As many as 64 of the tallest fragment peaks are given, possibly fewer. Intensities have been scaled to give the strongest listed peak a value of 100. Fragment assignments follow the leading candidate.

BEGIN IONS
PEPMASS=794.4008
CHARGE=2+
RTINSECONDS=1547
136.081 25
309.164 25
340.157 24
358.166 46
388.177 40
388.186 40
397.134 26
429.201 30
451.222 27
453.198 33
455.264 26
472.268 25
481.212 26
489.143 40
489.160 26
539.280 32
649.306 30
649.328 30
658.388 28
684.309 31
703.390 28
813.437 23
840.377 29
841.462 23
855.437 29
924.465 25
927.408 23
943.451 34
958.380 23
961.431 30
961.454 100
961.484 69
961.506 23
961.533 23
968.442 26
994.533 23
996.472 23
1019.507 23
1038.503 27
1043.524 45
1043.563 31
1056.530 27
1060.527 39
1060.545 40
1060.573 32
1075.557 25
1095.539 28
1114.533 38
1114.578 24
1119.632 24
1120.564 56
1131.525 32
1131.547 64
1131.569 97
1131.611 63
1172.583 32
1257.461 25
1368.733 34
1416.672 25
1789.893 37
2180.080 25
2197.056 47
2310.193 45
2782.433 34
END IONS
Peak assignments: 340.157 [b3-H2O]; 358.166 [b3]; 429.201 [AVEE internal]; 703.390 [y6]; 943.451 [y8-H2O]; 961.454 [y8]; 1043.524 [y9-NH3]; 1060.527 [y9]; 1114.533 [y10-NH3]; 1131.569 [y10]; 1368.733 [b12]
Best hit: EDLVAVEEIRDVSN (90%)
Modified residues: none
Explained intensity: 24%
Backbone bonds with an ion: 6 of 13
Neutral mass: 1586.787 Da
Residues the ladder does not order: E1-L3, I9-V12, S13-N14

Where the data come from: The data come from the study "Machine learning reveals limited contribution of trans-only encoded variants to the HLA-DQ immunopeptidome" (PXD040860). Sample from Homo sapiens. Experimental condition: run type: fraction series; strain: IHW09063; material: HLA-homozygous B lymphoblastoid cells; medium: RPMI with 15% fetal bovine serum and sodium pyruvate; extract: HLA-DQ-bound peptides (SPVL3 antibody affinity eluate); fraction: RP-HPLC fraction 21. Sample preparation did not include digestion with a protease. MS used: TripleTOF 5600.